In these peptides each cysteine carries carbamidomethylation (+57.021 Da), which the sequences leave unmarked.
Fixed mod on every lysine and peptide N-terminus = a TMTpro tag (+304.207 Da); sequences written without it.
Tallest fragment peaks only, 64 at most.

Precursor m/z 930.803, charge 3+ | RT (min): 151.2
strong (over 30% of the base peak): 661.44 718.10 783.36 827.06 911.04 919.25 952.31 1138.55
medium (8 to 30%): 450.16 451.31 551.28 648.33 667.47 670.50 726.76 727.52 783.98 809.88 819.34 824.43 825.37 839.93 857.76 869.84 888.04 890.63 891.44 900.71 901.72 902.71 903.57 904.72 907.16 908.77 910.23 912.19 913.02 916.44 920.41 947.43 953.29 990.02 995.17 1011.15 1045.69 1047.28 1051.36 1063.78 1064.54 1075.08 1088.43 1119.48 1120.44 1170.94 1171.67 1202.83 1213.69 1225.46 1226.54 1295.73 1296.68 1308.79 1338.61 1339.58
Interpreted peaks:
450.16	y_3 +CDR
551.28	y_4 +T
824.43	y_6 +CL
952.31	y_7 +Q
1051.36	y_8 +V
1138.55	y_9 +S
1225.46	y_10 +S
1338.61	y_11 +I
783.36	b_12²⁺
827.06	b_13²⁺ +S
1308.79	b_21²⁺
718.10	b_11-H2O²⁺
911.04	b_15-H2O²⁺
726.76	b_11²⁺ or y_12²⁺
825.37	y_6+i
953.29	y_7+i
1226.54	y_10+i
Putative peptide: SVISDIFDGTIISSVQCLTCDR (0.90)
Mods: only the fixed ones | Calculated mass: 2789.3900 Da | Share of listed intensity explained: 39% | Protein match: Ubiquitin carboxyl-terminal hydrolase 33 (USP33, Q8TEY7) | Position in protein: 473-494 | Organism: Homo sapiens | Observed mass: 2789.387 Da | Residues the ladder does not order: S1-I11, C17-L18, C20-D21

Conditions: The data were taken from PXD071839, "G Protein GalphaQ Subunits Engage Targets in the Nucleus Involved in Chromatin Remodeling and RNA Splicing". This sample is of Homo sapiens origin. Conditions of this sample: strain: HEK293A; material: cells; extract: streptavidin pulldown of biotinylated proteins; multiplexed conditions: Galphaq(Q209L)-TurboID, Galphaq(wild type)-TurboID, TurboID-CaaX control. The proteins were cleaved with trypsin. Data were collected with CID fragmentation on Orbitrap Fusion. Expect fragment mass errors of up to 0.5 m/z.